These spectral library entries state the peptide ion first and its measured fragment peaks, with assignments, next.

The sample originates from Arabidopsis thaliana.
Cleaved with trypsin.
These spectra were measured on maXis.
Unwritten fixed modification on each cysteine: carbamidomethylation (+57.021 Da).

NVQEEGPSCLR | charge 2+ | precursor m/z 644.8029
257.135;5, 296.159;5, 310.116;5, 324.153;8, 336.130;6,
348.168;5, 354.140;29, 366.173;5, 377.130;6, 395.671;6,
404.250;11, 404.677;11, 418.195;6, 425.214;8, 442.193;6,
442.237;11, 453.208;32 b4-H2O, 469.197;6, 477.211;5, 495.220;13,
506.238;10, 517.725;6, 519.279;7, 529.237;7 y9-H2O²⁺, 547.235;6,
555.323;6, 582.251;28 b5-H2O, 596.260;8, 600.301;5, 606.260;7,
606.309;8, 608.805;15, 611.309;5, 614.334;6, 616.262;5,
617.307;5, 632.318;6 y5, 634.266;11, 642.301;7, 642.348;5,
642.884;6, 683.299;7, 689.339;15 y6, 693.280;12, 693.341;26,
695.339;7, 711.294;100, 762.365;9, 780.372;76, 790.335;5,
808.346;18, 813.367;5, 818.378;17 y7, 844.396;5, 875.446;7,
893.458;38, 899.435;6, 947.426;11 y8, 1004.494;6, 1022.494;10,
1034.443;16, 1075.482;10 y9, 1119.552;16, 1216.603;5
Chance of being right: 99%

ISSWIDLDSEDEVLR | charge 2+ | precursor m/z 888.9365
228.112;6, 270.145;7 b3-H2O, 274.117;5 SW internal, 288.155;5 b3, 343.143;4,
344.143;8 DLD internal, 358.161;18, 361.148;7 SSW internal, 387.203;4 SWI internal, 387.271;7 y3,
415.203;4 y7-H2O²⁺, 428.227;4, 429.232;8, 439.219;4, 446.239;24 a4,
456.223;16 b4-H2O, 457.228;33 IDLD internal, 471.244;8, 474.232;25 b4, 484.219;4,
502.231;4 SWID internal, 516.314;9 y4, 537.268;4, 542.310;7, 558.289;4,
559.322;10 a5, 569.311;7 b5-H2O, 570.312;14, 586.272;13, 587.318;13 b5,
631.341;6 y5, 674.365;4, 681.341;4, 684.337;6 b6-H2O, 699.357;15,
702.346;11 b6, 716.320;32, 733.340;16, 745.364;4 y12²⁺, 747.351;4,
760.383;6 y6, 761.401;4, 788.872;6 y13²⁺, 815.429;7 b7, 829.404;9 y7-H2O,
846.424;6, 847.417;34 y7, 870.920;5, 879.418;7, 886.951;5,
926.458;100, 943.478;5, 962.444;44 y8, 1073.525;22, 1074.525;40,
1190.553;94 y10, 1202.567;39, 1303.638;39 y11, 1315.650;25, 1359.733;4,
1414.713;4, 1489.716;10 y12, 1577.759;4, 1663.796;4
Chance of being right: 99%

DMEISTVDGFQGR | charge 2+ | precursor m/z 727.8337
245.075;23, 247.073;11 b2, 316.127;10, 326.133;13, 329.142;15,
331.197;11, 342.164;10, 344.145;18, 354.160;15, 369.176;11,
374.172;11 MEI internal, 376.118;59 b3, 379.153;10, 383.266;9, 386.202;11,
391.193;13, 457.226;12, 458.175;10, 462.273;10, 473.189;14,
485.267;11, 496.223;18, 504.241;14, 504.284;11, 553.239;53,
564.287;43 y5, 566.789;10, 599.329;10, 632.297;12, 651.340;10,
652.305;49, 679.313;35 y6, 685.342;13, 699.357;11, 702.363;11,
705.320;26, 706.294;10, 709.375;12, 710.838;11, 714.376;15,
719.407;13, 720.356;12, 729.450;21, 748.376;20, 765.388;38,
770.412;9, 778.384;29 y7, 812.441;15, 828.423;11, 868.530;9,
874.428;10, 874.464;11, 878.479;39, 879.431;43 y8, 880.480;12,
905.437;32, 957.999;10, 966.463;100 y9, 997.487;10, 1033.489;13,
1079.546;19 y10, 1086.487;11, 1208.599;12 y11, 1221.606;11
Chance of being right: 99%